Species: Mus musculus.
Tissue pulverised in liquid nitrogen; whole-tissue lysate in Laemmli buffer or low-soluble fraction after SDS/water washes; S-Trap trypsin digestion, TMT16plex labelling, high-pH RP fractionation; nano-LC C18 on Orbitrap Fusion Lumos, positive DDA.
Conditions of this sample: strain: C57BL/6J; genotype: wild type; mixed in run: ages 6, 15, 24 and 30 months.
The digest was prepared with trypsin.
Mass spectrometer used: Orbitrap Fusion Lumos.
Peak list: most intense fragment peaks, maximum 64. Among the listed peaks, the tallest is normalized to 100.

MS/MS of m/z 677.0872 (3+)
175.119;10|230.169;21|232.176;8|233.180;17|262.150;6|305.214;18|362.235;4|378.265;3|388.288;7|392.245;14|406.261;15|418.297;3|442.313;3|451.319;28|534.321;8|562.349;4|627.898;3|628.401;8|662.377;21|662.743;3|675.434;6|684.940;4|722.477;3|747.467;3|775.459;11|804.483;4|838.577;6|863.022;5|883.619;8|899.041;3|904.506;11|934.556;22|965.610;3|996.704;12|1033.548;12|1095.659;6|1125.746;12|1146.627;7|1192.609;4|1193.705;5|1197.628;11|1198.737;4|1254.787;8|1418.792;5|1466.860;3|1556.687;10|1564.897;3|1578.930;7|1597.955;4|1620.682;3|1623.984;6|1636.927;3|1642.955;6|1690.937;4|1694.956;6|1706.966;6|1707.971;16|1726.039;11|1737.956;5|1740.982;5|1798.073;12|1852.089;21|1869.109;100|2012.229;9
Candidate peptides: {"(tmtpro)-TQQLEELK(tmtpro)K(tmtpro)": "60%", "(tmtpro)-TQQLEEK(tmtpro)LK(tmtpro)": "15%"}
These differ by one swap of neighbours.
Precursor neutral mass: 2028.240 Da
Ion assignments under the best match:
451.32	y1
883.62	y2
442.31	y2 2+
996.70	y3
1125.75	y4
1254.79	y5
627.90	y5 2+
1623.98	y8
406.26	b1
534.32	b2
662.38	b3
775.46	b4
904.51	b5
1033.55	b6
1146.63	b7
1578.93	b8
675.43	y6-H2O 2+
378.27	a1
747.47	a4
305.21	whole tag